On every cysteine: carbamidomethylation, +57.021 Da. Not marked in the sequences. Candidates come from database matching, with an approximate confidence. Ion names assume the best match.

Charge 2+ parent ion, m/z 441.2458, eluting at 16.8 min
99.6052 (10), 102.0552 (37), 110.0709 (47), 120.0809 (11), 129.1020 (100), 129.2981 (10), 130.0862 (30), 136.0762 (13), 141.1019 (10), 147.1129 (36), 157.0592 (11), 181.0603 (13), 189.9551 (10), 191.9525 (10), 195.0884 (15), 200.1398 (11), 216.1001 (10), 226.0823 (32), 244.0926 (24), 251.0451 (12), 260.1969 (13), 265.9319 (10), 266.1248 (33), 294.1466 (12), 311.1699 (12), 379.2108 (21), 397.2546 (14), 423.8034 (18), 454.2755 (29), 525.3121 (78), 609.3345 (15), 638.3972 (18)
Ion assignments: 147.1129 y1 +K; 260.1969 y2 +L; 397.2546 y3 +H; 454.2755 y4 +G; 525.3121 y5 +A; 638.3972 y6 +I; 244.0926 b2 +EN; 129.1020 y1-H2O; 130.0862 y1-NH3; 226.0823 b2-H2O; 102.0552 a1; 216.1001 a2; 195.0884 GH internal; 266.1248 AGH internal; 379.2108 IAGH internal; 110.0709 immonium H
Candidate: ENIAGHLK - strong, 90%; alternatively ENIHQIK - very weak, 10%
The fragments do not clearly separate these candidates.
Modifications: none
Chemical formula: C38H64N12O12
Theoretical neutral mass: 880.4767 Da
Precursor error: +0.4 ppm
Share of listed intensity explained: 74%
Bond coverage: 6 of 7
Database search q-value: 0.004
Precursor neutral mass: 880.477 Da
Specificity: one end was not made by the enzyme
Order not shown by the fragments: E1-N2

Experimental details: Conditions of this sample: organism: Plasmodium falciparum. The digesting enzyme was trypsin. Tandem mass spectra were obtained by HCD.